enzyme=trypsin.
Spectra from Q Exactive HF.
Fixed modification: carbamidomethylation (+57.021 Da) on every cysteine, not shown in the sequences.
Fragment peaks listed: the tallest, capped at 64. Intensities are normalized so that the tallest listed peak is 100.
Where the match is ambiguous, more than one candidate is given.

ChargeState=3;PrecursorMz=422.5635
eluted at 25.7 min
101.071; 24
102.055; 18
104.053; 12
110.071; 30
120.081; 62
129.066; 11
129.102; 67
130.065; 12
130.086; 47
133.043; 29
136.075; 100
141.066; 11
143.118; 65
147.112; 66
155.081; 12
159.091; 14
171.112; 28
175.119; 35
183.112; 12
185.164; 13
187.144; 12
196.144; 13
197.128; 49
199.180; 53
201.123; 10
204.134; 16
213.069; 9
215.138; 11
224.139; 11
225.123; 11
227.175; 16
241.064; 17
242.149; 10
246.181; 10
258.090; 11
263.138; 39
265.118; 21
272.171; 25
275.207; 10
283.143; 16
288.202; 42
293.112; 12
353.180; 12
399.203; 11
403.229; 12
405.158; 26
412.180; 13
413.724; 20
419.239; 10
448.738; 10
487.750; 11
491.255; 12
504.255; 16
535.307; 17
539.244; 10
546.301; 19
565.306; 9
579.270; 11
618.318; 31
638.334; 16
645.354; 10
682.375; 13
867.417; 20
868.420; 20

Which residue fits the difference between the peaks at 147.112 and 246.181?
The interval measures 99.069 and matches valine (V), residue mass 99.068.

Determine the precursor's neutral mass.
It is 1264.669 Da, since (m/z − 1.00728) × 3 gives that value.

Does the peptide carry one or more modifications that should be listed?
No, none.

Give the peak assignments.
147.112 y1 +K, 246.181 y2 +V, 546.301 y5 +GGW, 399.203 y7^2 +NH, 448.738 y8^2 +V, 242.149 b2 +QL, 129.102 y1-18, 130.086 y1-17, 504.255 y9-17^2, 224.139 b2-18, 225.123 b2-17, 353.180 b3-17, 565.306 b5-18, 101.071 a1, 110.071 imm(H), 159.091 imm(W)

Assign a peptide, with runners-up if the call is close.
1) QLQVNHGGWVK, probability 99%

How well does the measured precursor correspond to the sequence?
The m/z should be 422.5632 in theory, so the error is +0.8 ppm.

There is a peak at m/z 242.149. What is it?
The signal at m/z 242.149 is annotated b2: the first 2 residues (QL), charge 1+.